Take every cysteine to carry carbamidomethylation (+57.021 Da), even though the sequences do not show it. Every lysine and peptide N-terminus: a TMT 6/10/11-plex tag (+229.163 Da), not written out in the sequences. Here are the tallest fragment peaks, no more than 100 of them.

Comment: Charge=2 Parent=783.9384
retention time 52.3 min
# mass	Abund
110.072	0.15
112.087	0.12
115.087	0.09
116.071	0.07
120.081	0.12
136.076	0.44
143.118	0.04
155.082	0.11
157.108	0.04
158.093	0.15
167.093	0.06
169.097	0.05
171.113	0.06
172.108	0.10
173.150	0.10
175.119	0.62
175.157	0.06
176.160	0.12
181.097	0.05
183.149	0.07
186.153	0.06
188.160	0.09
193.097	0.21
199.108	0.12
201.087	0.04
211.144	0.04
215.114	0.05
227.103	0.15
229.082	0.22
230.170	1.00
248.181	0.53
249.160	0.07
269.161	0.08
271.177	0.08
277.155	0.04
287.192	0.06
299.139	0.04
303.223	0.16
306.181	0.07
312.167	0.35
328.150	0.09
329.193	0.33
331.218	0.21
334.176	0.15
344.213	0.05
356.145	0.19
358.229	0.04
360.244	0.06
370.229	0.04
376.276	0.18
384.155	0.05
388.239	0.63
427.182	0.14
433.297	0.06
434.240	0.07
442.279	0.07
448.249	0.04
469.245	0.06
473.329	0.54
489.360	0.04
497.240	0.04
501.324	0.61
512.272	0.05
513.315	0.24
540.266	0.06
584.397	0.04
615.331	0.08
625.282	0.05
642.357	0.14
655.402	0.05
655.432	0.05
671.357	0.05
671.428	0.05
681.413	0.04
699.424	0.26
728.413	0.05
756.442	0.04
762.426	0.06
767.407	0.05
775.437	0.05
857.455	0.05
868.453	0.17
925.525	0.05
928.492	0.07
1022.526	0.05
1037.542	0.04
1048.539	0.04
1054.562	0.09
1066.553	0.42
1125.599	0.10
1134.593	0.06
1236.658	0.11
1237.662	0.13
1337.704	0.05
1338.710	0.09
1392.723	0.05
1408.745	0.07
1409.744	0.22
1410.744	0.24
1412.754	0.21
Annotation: y1 175.12 | y3 329.19 | y4 442.28 | y5 513.32 | y6 642.36 | y8 868.45 | y10 1066.55 | y12 1236.66 | b1 331.22 | b2 388.24 | b3 501.32 | b5 699.42 | b7 925.53 | b8 1054.56 | b9 1125.60 | y1-H2O 157.11 | y1-NH3 158.09 | y2-NH3 215.11 | y3-NH3 312.17 | y10-H2O 1048.54 | b2-H2O 370.23 | b5-H2O 681.41 | a1 303.22 | a2 360.24 | a3 473.33 | a5 671.43 | int GL-CO 143.12 | int PG 155.08 | int GL 171.11 | int PT-H2O 181.10 | int LP-CO 183.15 | int PT 199.11 | int EA 201.09 | int LP 211.14 | int PE 227.10 | int TPE 328.15 | int PEE 356.15 | int PEEA 427.18 | int PEEAL 540.27 | int PTPEEA 625.28 | R-NH3 immonium 112.09 | intact tag 230.17 | y12 isotope 1237.66
Candidate: TGLPTPEEALPGR (99%)
Cleavages seen: 9 of 12; Observed mass: 1565.862 Da; Residues whose order the peaks leave open: P4-T5, P6-E7, P11-G12

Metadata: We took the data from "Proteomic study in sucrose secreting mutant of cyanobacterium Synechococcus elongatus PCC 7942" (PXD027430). The sample was obtained from Synechococcus elongatus PCC 7942 = FACHB-805. Sample details: strain: PCC 7942. Digestion enzyme: trypsin. Mass spectrometer: Q Exactive HF.